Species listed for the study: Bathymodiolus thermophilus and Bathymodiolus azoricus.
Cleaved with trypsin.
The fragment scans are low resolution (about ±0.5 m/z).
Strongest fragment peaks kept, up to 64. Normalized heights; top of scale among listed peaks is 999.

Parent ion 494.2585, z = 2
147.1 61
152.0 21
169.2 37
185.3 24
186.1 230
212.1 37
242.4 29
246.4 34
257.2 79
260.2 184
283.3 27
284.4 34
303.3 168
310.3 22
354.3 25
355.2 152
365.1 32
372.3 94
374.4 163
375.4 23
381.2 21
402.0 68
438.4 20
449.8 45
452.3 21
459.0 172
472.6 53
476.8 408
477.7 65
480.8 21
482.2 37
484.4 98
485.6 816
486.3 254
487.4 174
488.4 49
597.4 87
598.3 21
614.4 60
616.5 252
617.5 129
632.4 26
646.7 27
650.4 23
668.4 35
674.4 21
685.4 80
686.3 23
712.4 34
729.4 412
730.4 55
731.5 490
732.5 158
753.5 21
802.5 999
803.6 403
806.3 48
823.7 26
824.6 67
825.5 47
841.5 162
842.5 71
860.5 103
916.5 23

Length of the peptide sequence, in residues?
It has 10 residues.

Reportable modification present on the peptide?
No modification to report.

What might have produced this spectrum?
ANADEIAGVK (confident)

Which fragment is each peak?
y1 147.1, y2 246.4, y3 303.3, y4 374.4, y5 487.4, y6 616.5, y7 731.5, y8 802.5, y9 916.5, y9²⁺ 459.0, b2 186.1, b3 257.2, b4 372.3, b6 614.4, b7 685.4, b9 841.5, b2-NH3 169.2, b4-H2O 354.3, b4-NH3 355.2, b6-NH3 597.4, b7-NH3 668.4, precursor-H2O²⁺ 485.6, y4 isotope 375.4, y5 isotope 488.4, b6-NH3 isotope 598.3, y6 isotope 617.5, b7 isotope 686.3, y7 isotope 732.5, y8 isotope 803.6, b9 isotope 842.5

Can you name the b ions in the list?
b2, b3, b4, b6, b7 and b9.